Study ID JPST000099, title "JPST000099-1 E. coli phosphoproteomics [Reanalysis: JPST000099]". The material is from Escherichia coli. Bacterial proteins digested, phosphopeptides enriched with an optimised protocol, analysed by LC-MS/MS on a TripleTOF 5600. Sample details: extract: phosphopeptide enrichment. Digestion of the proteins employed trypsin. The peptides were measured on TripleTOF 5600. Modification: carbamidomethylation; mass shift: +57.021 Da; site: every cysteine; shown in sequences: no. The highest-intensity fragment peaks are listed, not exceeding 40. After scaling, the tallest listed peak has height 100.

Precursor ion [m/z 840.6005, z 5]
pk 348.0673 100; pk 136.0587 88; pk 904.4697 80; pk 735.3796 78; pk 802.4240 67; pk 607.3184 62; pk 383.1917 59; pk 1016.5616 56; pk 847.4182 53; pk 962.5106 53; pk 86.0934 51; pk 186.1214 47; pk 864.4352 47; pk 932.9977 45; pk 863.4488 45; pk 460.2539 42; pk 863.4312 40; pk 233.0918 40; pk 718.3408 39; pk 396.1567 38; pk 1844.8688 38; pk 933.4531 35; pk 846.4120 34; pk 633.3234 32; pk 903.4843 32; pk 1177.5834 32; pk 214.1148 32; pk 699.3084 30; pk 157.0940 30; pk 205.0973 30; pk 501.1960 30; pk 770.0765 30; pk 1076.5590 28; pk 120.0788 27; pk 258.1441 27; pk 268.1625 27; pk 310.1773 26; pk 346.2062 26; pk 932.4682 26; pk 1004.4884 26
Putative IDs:
#1 TMYATLEEAIDAAREEFLADNPGIDAEDANVQQFNAQK: 90%
Calculated mass: 4197.9437 Da; Mass error: +5.3 ppm; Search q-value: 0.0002; Observed mass: 4197.966 Da
What each peak is: 346.2062 y3, 460.2539 y4, 607.3184 y5, 735.3796 y6, 863.4312 y7, 962.5106 y8, 1076.5590 y9, 1844.8688 y17, 233.0918 b2, 396.1567 b3, 258.1441 y2-NH3, 718.3408 y6-NH3, 846.4120 y7-NH3, 205.0973 a2, 268.1625 PGI internal, 383.1917 PGID internal, 120.0788 imm(F)